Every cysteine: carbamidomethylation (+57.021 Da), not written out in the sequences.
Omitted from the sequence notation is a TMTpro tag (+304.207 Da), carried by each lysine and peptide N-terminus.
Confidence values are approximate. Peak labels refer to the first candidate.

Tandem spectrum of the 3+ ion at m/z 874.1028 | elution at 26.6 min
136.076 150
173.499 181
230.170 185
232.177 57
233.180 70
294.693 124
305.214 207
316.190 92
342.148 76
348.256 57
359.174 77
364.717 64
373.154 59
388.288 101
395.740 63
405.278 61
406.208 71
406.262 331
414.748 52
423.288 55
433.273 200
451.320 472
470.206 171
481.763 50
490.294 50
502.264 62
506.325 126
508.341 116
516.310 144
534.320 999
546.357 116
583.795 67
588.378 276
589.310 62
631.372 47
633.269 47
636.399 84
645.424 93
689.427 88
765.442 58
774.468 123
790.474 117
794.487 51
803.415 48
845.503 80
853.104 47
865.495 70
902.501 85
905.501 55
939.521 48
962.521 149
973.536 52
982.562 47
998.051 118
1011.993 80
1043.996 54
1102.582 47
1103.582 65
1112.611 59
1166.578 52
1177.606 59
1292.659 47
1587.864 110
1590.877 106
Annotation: y1 +K at 451.320 | y2 +H at 588.378 | y2^2 at 294.693 | y3 +T at 689.427 | y4 +T at 790.474 | y4^2 at 395.740 | y5 +D at 905.501 | y6 +G at 962.521 | y6^2 at 481.763 | y8 +SQ at 1177.606 | y8^2 at 589.310 | y15^2 at 1043.996 | b1 +T at 406.262 | b2 +Q at 534.320 | b3 +P at 631.372 | b7 at 1166.578 | y15-64^2 at 1011.993 | b2-18 at 516.310 | b6-64 at 939.521 | a2 at 506.325 | internal-PPM[Oxidation] at 342.148 | internal-PM[Oxidation]Q at 373.154 | internal-QPPM[Oxidation] at 470.206 | internal-PPM[Oxidation]QY at 633.269 | Imm-Y at 136.076 | cleaved tag at 305.214
Proposed peptides:
- TQPPM[Oxidation]QYYNSQGDTTHK - very high, 99%
Elemental formula: C101[13C]14H176N26[15N]4O37S
Calculated mass: 2619.2884 Da
Explained intensity: 57%
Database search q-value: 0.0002
Probable second peptide in the scan: QLVEAHEQGK, charge 2, m/z 874.00; its peaks: y2 at 508.341 | b2 at 546.357 | y3 at 636.399 | b3 at 645.424 | y4 at 765.442 | b4 at 774.468 | b5 at 845.503 | y5 at 902.501 | y6 at 973.536 | b6 at 982.562 | y7 at 1102.582

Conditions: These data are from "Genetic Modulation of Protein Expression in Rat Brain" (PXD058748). The origin of the sample is Rattus norvegicus. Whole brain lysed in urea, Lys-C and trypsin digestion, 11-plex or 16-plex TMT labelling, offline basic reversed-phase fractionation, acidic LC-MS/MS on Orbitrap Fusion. Digestion protease: trypsin. Spectra from Orbitrap Fusion, fragmentation method HCD.